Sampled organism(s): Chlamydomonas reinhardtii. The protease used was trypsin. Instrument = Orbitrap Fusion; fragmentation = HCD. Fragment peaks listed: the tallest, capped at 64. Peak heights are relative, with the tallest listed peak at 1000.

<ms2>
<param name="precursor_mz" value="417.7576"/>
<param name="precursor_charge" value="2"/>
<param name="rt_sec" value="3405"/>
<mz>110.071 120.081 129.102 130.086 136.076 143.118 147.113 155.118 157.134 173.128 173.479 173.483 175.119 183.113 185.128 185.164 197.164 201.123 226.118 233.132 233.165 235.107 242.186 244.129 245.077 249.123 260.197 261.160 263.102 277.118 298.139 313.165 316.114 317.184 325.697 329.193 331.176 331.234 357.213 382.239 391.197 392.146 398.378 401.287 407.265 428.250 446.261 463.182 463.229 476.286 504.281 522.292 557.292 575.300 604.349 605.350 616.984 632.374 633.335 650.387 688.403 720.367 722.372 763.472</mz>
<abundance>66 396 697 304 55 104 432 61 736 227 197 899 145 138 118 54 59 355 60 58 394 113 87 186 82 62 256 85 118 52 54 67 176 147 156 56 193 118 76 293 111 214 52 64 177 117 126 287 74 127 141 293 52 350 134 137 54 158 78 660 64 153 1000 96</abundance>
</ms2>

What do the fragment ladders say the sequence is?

Charge 2+ and m/z 417.7576 put the neutral mass of the precursor at 833.501 Da.

The y-ion series, read from the C-terminus, with a start of 19.018 (water plus a proton):
y1 147.113: +128.095 = K
y2 260.197: +113.084 = L/I
y3 407.265: +147.068 = F
y4 522.292: +115.027 = D
y5 650.387: +128.095 = K
y6 763.472: +113.085 = L/I
From the final y ion to the full peptide (MH+): 71.04 = A

Here is the b series, read from the N-terminus and starting from a proton (1.007):
b2 185.128: +184.121 = a gap that fits A + L/I (order open)
b4 428.250: +243.122 = a gap that fits D + K, or R + S (order open)
b6 688.403: +260.153 = a gap that fits F + L/I (order open)
MH+ less water exceeds the last b ion by 128.09, corresponding to K

Match = ALKDFIK, mass (calc.) = 833.501 Da. Note that the steps do not separate L from I.

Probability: 0.98
Peak annotations: 120.081 = immonium F | 129.102 = y1-H2O | 130.086 = y1-NH3 | 147.113 = y1 | 157.134 = a2 | 185.128 = b2 | 242.186 = y2-H2O | 260.197 = y2 | 317.184 = y5-NH3(2+) | 325.697 = y5(2+) | 357.213 = int. LKD | 382.239 = y6(2+) | 391.197 = int. KDF | 407.265 = y3 | 428.250 = b4 | 504.281 = y4-H2O | 522.292 = y4 | 632.374 = y5-H2O | 650.387 = y5 | 688.403 = b6 | 763.472 = y6
Another precursor seems to contribute: IFEDAIK (2+, m/z 418.23): 261.160 = b2 | 331.234 = y3 | 446.261 = y4 | 575.300 = y5 | 722.372 = y6